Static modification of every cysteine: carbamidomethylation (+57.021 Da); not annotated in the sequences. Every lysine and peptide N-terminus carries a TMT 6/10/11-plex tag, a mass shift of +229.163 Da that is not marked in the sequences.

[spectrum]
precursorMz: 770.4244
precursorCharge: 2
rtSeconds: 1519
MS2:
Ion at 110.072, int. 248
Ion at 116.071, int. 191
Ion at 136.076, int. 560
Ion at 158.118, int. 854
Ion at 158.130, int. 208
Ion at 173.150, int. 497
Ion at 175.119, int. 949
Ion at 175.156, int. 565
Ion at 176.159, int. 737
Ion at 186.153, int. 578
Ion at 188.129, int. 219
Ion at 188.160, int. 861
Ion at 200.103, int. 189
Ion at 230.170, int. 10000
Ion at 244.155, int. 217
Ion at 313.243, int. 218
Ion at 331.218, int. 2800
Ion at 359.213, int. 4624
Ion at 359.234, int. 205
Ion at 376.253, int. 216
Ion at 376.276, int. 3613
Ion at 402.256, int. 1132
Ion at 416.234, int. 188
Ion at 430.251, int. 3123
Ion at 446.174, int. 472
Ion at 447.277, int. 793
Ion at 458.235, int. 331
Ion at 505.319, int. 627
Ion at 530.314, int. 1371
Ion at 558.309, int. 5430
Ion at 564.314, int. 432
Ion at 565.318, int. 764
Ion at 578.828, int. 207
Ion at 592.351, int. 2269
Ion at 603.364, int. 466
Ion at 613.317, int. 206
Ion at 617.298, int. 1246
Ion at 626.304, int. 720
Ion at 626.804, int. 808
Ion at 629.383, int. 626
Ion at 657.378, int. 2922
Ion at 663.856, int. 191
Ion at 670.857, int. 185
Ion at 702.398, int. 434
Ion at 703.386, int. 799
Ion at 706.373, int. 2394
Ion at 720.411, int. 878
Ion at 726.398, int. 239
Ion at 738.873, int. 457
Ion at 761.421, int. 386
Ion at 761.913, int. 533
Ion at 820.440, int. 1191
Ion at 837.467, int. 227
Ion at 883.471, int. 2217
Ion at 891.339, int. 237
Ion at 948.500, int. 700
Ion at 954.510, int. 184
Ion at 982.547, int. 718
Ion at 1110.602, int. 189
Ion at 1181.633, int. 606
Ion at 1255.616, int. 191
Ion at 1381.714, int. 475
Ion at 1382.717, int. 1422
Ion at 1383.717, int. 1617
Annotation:
intact tag: 230.17
b3: 558.31
b1: 359.21
y1: 376.28
b2: 430.25
b4: 657.38
a1: 331.22
y3: 592.35
y5: 883.47
a3: 530.31
b5: 820.44
a2: 402.26
y4: 720.41
y4-NH3: 703.39
y6: 982.55
b6: 948.50
y2: 505.32
a4: 629.38
y8: 1181.63
imm Y: 136.08
p-NH3^2+: 761.91
y4-H2O: 702.40
p-H2O^2+: 761.42
internal AQ: 200.10
y7: 1110.60
Shortlist: {"EAQVYQSEK": 0.99}
Molecular formula: C62[13C]8H112N14[15N]2O22 | Monoisotopic mass: 1538.8346 Da | Share of listed intensity explained: 69% | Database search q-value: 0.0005 | Protein: Centrosomal protein of 170 kDa (Cep170, Q6A065) | Protein positions: 676-684 | Observed mass: 1538.834 Da | Order not shown by the fragments: none

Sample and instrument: This sample is of Mus musculus origin. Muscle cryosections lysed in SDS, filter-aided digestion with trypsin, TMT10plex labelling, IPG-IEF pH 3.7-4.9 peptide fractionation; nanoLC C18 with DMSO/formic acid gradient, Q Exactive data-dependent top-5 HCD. Recorded for this sample: strain: C57BL/6 background; material: tibialis anterior muscle; health: mixed: healthy and Duchenne muscular dystrophy models; multiplexed genotypes: wild type, mdx, mdx52 (3 mice each); fraction: IEF fraction 49. Proteolysis: trypsin. Precursors were fragmented using HCD; instrument: Q Exactive.